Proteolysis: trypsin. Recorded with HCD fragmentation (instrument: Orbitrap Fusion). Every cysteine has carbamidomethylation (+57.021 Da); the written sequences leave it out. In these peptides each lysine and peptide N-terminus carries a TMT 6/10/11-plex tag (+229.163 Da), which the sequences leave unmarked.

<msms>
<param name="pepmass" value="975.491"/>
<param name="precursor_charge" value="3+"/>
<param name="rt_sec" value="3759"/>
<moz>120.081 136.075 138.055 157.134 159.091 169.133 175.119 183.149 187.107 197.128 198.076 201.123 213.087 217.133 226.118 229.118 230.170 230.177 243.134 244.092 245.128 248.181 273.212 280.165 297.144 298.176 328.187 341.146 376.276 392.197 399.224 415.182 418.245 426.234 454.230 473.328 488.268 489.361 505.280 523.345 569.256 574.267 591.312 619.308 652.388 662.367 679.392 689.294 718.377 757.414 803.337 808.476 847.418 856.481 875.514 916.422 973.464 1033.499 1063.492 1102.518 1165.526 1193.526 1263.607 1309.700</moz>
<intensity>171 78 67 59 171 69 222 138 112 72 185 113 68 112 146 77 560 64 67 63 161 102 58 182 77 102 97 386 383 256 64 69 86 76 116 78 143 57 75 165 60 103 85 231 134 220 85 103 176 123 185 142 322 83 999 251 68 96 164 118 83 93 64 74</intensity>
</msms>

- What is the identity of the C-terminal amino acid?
  Lysine, K.

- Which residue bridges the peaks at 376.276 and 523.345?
  The step is 147.069; phenylalanine (F) has residue mass 147.068 and matches it.

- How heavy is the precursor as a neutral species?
  2923.451 Da, found by subtracting 1.00728 from the m/z and multiplying the difference by 3.

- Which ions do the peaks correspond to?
  * 376.276 = y1+
* 523.345 = y2+
* 652.388 = y3+
* 808.476 = y5+
* 488.268 = b3+
* 619.308 = b4+
* 718.377 = b5+
* 847.418 = b6+
* 1033.499 = b7+
* 1193.526 = b8+
* 591.312 = a4+
* 341.146 = internal-PQD
* 399.224 = internal-LEGV
* 415.182 = internal-DLEG
* 454.230 = internal-LPQD
* 569.256 = internal-PQDID
* 120.081 = immonium F
* 159.091 = immonium W
* 230.170 = tag ion

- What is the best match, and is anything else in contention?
  1. SGNMVEWCLPQDIDLEGVEFK 0.99